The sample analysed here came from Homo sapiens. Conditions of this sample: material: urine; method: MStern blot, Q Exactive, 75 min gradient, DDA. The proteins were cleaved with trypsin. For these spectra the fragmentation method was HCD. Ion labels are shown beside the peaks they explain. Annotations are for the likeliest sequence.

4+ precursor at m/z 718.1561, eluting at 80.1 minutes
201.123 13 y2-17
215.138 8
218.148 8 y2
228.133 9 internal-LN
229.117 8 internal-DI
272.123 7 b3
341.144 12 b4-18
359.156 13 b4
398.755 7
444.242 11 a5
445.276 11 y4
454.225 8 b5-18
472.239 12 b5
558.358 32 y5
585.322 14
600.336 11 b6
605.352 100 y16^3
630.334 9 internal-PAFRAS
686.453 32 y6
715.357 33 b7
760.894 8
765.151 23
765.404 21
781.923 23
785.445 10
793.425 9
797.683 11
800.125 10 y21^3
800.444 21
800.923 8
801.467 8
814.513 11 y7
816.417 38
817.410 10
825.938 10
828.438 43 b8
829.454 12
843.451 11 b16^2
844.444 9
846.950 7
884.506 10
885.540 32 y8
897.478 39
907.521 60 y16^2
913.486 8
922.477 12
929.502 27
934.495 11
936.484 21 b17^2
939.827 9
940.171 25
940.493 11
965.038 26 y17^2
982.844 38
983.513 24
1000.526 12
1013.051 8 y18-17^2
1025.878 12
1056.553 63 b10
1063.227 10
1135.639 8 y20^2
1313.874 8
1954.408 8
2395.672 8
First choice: GDVSLKDIIDPAFRASWIAQKLNLAK
Confidence in the match: near certain
Modifications: none
Elemental formula: C131H213N35O37
Calculated monoisotopic mass: 2868.5862 Da
Mass error: +3.2 ppm
Bonds covered: 16 of 25
Protein match: Di-N-acetylchitobiase (CTBS, Q01459)
Species: Homo sapiens
Measured neutral mass: 2868.595 Da